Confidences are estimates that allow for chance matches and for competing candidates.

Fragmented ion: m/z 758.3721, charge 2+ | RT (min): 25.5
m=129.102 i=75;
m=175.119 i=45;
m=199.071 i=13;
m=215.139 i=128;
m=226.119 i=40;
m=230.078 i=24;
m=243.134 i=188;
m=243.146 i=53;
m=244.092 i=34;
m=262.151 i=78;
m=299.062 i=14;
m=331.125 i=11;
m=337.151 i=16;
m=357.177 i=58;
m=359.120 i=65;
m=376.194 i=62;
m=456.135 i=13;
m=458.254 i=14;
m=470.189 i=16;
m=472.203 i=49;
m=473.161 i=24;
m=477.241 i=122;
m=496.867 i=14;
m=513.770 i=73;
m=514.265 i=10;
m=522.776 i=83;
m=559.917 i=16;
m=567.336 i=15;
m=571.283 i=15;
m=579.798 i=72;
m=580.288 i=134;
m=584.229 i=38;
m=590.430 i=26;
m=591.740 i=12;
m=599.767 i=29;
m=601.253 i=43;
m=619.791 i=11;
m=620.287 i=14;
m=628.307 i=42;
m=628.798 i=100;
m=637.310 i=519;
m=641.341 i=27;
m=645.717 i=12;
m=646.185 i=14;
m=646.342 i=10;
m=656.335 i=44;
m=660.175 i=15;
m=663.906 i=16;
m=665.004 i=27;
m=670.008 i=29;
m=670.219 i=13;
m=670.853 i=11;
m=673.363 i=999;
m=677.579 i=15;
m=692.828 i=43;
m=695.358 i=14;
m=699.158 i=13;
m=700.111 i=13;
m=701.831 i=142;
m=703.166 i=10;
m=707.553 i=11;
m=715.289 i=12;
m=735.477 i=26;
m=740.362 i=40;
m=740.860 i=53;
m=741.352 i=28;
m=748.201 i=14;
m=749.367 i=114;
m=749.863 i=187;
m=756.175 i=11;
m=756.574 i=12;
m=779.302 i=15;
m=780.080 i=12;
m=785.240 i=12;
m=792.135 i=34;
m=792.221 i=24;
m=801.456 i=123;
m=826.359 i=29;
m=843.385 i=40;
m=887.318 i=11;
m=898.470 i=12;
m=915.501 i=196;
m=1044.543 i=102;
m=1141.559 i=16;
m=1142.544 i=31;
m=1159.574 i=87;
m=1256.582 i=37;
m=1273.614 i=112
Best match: LENN[+0.9840]ENKPVTNSR
Certainty: very strong
PTMs: deamidation on N4
Monoisotopic mass: 1514.7325 Da
Precursor mass error: -1.9 ppm
Protein match: YTH domain-containing family protein 2 (Ythdf2, Q91YT7)
Location: 515-527
Protein's organism: Mus musculus
Measured neutral mass: 1514.730 Da
Order taken from the database: P8-V9
Assigned peaks: 175.119 is y1, 215.139 is a2, 230.078 is internal NN[+0.9840], 243.134 is b2, 243.146 is internal NK, 244.092 is internal EN, 262.151 is y2, 357.177 is b3, 359.120 is internal ENN[+0.9840], 376.194 is y3, 458.254 is y8^2, 472.203 is b4, 473.161 is internal NN[+0.9840]EN, 477.241 is y4, 513.770 is y9-H2O^2, 514.265 is y9-NH3^2, 522.776 is y9^2, 571.283 is y10-H2O^2, 580.288 is y10^2, 628.307 is y11-H2O^2, 628.798 is y11-NH3^2, 637.310 is y11^2, 656.335 is y6-NH3, 673.363 is y6, 692.828 is y12-H2O^2, 701.831 is y12^2, 715.289 is b6, 749.367 is prec-H2O^2, 749.863 is prec-NH3^2, 801.456 is y7, 826.359 is b7-NH3, 843.385 is b7, 898.470 is y8-NH3, 915.501 is y8, 1044.543 is y9, 1141.559 is y10-H2O, 1142.544 is y10-NH3, 1159.574 is y10, 1256.582 is y11-NH3, 1273.614 is y11

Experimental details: Biological source: Mus musculus. Recorded for this sample: strain: mHippoE-2; material: hippocampal cell line lysate; extract: RNA pulldown, streptavidin-agarose, biotin elution. Enzymatic digestion was performed using trypsin. Instrument = Q Exactive HF.